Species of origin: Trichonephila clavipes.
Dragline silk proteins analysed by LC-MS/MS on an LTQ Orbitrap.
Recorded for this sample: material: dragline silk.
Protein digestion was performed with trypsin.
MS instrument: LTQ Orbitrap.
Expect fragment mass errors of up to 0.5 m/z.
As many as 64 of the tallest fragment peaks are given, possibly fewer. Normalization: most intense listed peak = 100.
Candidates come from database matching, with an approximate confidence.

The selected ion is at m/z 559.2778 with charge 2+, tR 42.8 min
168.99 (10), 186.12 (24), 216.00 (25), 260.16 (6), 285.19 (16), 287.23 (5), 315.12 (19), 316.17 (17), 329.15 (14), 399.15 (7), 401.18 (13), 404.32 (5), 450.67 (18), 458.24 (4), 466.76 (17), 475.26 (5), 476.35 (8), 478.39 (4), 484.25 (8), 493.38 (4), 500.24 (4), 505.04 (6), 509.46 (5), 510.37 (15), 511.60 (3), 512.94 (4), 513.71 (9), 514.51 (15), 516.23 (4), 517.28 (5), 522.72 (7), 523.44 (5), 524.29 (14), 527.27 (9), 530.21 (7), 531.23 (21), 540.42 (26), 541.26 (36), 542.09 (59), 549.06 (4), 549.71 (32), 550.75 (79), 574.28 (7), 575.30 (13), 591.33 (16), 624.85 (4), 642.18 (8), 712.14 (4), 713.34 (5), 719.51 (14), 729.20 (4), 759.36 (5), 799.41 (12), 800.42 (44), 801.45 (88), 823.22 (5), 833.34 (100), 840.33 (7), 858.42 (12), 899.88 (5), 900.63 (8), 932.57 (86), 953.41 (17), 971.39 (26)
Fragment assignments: 833.34 is y7; 932.57 is y8; 971.39 is b9; 186.12 is b2; 466.76 is y8²⁺; 953.41 is b9-H2O; 285.19 is b3; 591.33 is y5; 510.37 is b5-NH3; 719.51 is y6; 858.42 is b8; 168.99 is b2-NH3; 527.27 is b5; 476.35 is y4; 642.18 is b6; 840.33 is b8-H2O; 399.15 is b4; 574.28 is y5-NH3; 260.16 is y2; 729.20 is b7
Hits:
#1 GQVNQDSEIK (prob. 99%)
PTMs: none | Formula: C45H76N14O19 | Error: -0.1 ppm | Share of listed intensity explained: 38% | Bonds covered: 8 of 9 | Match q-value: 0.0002 | Order not fixed by the main ion series: G1-Q2